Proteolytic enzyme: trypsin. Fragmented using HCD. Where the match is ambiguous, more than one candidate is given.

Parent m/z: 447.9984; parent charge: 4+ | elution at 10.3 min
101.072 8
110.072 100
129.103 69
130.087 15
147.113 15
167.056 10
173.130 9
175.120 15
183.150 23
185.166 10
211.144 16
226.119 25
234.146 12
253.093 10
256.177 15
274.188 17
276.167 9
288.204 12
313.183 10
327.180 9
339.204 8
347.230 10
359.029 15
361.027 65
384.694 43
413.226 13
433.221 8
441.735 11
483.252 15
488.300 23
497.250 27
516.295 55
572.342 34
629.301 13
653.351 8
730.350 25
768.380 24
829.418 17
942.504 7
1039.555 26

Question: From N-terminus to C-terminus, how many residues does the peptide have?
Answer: 16 residues in total.

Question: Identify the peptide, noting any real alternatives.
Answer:
1. KVLNTGHPLVTSEHTR - 0.99

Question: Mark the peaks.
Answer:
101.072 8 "none"
110.072 100 "imm(H)"
129.103 69 "none"
130.087 15 "none"
147.113 15 "none"
167.056 10 "none"
173.130 9 "none"
175.120 15 "y1"
183.150 23 "none"
185.166 10 "none"
211.144 16 "b2-17"
226.119 25 "none"
234.146 12 "none"
253.093 10 "none"
256.177 15 "none"
274.188 17 "none"
276.167 9 "y2"
288.204 12 "none"
313.183 10 "none"
327.180 9 "none"
339.204 8 "none"
347.230 10 "none"
359.029 15 "none"
361.027 65 "none"
384.694 43 "none"
413.226 13 "y3"
433.221 8 "none"
441.735 11 "none"
483.252 15 "none"
488.300 23 "none"
497.250 27 "none"
516.295 55 "none"
572.342 34 "none"
629.301 13 "y5"
653.351 8 "none"
730.350 25 "y6"
768.380 24 "none"
829.418 17 "y7"
942.504 7 "y8"
1039.555 26 "y9"

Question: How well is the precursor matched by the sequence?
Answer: The calculated m/z is 447.9983, so the error is +0.1 ppm.

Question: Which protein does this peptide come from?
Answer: Centrosome-associated protein ALMS1 (ALMS1, Q8TCU4), residues 3829 to 3844.